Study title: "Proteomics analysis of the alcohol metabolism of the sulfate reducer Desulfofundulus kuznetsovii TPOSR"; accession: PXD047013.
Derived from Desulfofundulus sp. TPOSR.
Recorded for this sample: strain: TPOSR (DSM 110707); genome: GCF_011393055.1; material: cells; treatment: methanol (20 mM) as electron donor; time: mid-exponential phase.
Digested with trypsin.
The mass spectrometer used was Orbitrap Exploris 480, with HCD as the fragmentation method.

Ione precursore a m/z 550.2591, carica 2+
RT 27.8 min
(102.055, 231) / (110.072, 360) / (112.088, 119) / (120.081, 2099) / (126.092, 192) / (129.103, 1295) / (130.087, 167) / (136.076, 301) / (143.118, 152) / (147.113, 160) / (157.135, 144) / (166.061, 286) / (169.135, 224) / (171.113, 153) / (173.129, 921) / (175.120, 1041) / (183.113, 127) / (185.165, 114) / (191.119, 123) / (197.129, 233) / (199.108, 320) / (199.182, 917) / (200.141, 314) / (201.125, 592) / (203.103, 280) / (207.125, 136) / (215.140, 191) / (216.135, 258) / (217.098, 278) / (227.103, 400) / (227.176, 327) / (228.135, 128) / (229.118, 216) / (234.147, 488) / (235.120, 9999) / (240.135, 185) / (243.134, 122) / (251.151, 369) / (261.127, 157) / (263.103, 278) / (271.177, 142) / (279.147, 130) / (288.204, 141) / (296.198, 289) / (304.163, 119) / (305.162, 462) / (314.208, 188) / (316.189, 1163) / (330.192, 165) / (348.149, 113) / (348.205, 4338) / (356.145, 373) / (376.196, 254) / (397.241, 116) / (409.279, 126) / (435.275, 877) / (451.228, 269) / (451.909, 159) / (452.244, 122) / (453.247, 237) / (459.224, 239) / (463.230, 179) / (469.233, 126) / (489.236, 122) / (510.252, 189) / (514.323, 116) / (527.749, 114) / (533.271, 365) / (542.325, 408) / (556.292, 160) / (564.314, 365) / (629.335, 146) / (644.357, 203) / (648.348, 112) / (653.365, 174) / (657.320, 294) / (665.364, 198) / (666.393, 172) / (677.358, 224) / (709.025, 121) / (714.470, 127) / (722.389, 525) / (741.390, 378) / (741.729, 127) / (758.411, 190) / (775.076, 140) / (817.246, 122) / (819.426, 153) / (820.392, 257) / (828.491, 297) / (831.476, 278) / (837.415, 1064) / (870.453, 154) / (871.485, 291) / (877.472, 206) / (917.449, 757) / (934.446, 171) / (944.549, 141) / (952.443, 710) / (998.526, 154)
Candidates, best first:
* FDDGTLFER [very strong]
Monoisotopic mass: 1098.4982 Da | Error: +5.0 ppm | Protein: Flagellar Assembly Protein A N-terminal region domain-containing protein (SAMN02745219_01335, A0A1M6EZ79)
Assigned peaks:
120.081: F immonium
837.415: y7
175.120: y1
952.443: y8
722.389: y6
564.314: y4
263.103: b2
451.228: y3
820.392: y7-NH3
102.055: E immonium
665.364: y5
112.088: R-NH3 immonium
304.163: y2